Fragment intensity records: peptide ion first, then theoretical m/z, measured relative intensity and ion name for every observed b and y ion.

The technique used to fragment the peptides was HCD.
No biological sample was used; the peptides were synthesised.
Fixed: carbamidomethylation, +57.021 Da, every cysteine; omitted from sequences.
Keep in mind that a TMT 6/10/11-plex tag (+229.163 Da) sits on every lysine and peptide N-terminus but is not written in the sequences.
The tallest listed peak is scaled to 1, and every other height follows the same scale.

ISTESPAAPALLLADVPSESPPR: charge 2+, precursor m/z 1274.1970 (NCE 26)
• 175.119 0.020 (y1)
• 343.254 0.290 (b1)
• 369.224 0.190 (y3)
• 430.286 0.100 (b2)
• 456.257 0.240 (y4)
• 531.334 0.100 (b3)
• 585.299 0.020 (y5)
• 660.377 0.380 (b4)
• 672.331 0.020 (y6)
• 747.409 0.610 (b5)
• 769.384 0.450 (y7)
• 868.452 1.000 (y8)
• 900.996 0.020 (y18++)
• 915.498 0.170 (b7)
• 983.479 0.100 (y9)
• 986.536 0.680 (b8)
• 1054.516 0.130 (y10)
• 1083.588 0.020 (b9)
• 1103.073 0.020 (y22++)
• 1154.625 0.050 (b10)
• 1167.600 0.100 (y11)
• 1267.710 0.090 (b11)
• 1280.684 0.090 (y12)
• 1380.794 0.060 (b12)
• 1393.769 0.030 (y13)
• 1493.878 0.050 (b13)
• 1561.858 0.260 (y15)
• 1564.915 0.030 (b14)
• 1632.896 0.050 (y16)
• 1679.942 0.280 (b15)
• 1779.010 0.070 (b16)
• 1800.985 0.100 (y18)
• 1888.017 0.060 (y19)

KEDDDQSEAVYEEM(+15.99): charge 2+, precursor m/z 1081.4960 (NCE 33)
• 166.053 0.140 (y1)
• 295.096 0.130 (y2)
• 424.138 0.030 (y3)
• 587.202 0.100 (y4)
• 587.428 0.040 (b1)
• 638.825 0.070 (b7++)
• 686.270 0.010 (y5)
• 703.346 0.450 (b8++)
• 716.471 0.020 (b2)
• 738.865 1.000 (b9++)
• 788.399 0.600 (b10++)
• 831.498 0.070 (b3)
• 869.930 0.140 (b11++)
• 934.452 0.120 (b12++)
• 946.525 0.070 (b4)
• 998.973 0.070 (b13++)
• 1061.552 0.090 (b5)
• 1189.610 0.020 (b6)
• 1276.642 0.010 (b7)
• 1405.685 0.050 (b8)
• 1476.722 0.060 (b9)
• 1575.790 0.040 (b10)

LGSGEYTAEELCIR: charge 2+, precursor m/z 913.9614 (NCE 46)
• 175.119 0.940 (y1)
• 288.203 0.190 (y2)
• 343.254 0.500 (b1)
• 400.276 0.280 (b2)
• 448.234 0.110 (y3)
• 487.308 0.240 (b3)
• 544.329 0.250 (b4)
• 561.318 0.250 (y4)
• 673.372 1.000 (b5)
• 690.360 0.150 (y5)
• 819.403 0.030 (y6)
• 836.435 0.360 (b6)
• 890.440 0.060 (y7)
• 937.483 0.210 (b7)
• 991.488 0.050 (y8)
• 1008.520 0.110 (b8)
• 1137.562 0.100 (b9)
• 1154.551 0.030 (y9)
• 1266.605 0.040 (b10)
• 1340.615 0.020 (y11)
• 1484.669 0.020 (y13)